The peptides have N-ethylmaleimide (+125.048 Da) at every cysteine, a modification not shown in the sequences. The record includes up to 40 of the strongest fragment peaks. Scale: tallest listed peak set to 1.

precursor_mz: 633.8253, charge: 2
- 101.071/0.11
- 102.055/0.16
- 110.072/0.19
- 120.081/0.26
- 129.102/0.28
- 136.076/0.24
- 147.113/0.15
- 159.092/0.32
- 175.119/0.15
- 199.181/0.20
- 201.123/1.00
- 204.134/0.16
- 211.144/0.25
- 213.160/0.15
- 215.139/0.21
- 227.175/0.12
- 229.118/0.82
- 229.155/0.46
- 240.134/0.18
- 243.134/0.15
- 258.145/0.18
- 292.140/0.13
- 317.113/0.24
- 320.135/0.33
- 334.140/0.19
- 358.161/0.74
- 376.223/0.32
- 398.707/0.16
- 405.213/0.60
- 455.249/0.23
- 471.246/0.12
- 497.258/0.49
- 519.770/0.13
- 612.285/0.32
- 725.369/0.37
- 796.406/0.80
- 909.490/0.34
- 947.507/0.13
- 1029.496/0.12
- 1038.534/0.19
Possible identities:
1) DLEIALDHANR: secure
Mass error: -0.3 ppm
Share of listed intensity explained: 56%
Bond coverage: 7 of 10
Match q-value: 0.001
From protein: Myosin-3 (myo-3, P12844)
Species: Caenorhabditis elegans
Observed mass: 1265.636 Da
Termini: one end was not made by the enzyme
Residues whose order the peaks leave open: D1-L2, H8-N10
Annotation: a2 at 201.123; b2 at 229.118; y7 at 796.406; b3 at 358.161; y4 at 497.258; y6 at 725.369; y8 at 909.490; y5 at 612.285; y8^2+ at 455.249; internal LE-CO at 215.139; y9 at 1038.534; H immonium at 110.072; E immonium at 102.055; y7^2+ at 398.707; y1 at 175.119; internal LE at 243.134; y9^2+ at 519.770; b4 at 471.246

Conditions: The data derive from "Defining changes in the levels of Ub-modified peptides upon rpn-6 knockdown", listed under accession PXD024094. Origin (species): Caenorhabditis elegans. The sample: material: whole worms; genotype: wild type; time: day 5 of adulthood; extract: diGly (K-ε-GG) peptide enrichment; treatment: vector RNAi (control). Proteins were cut into peptides with trypsin. For these measurements the instrument was Q Exactive HF and fragmentation was done by HCD.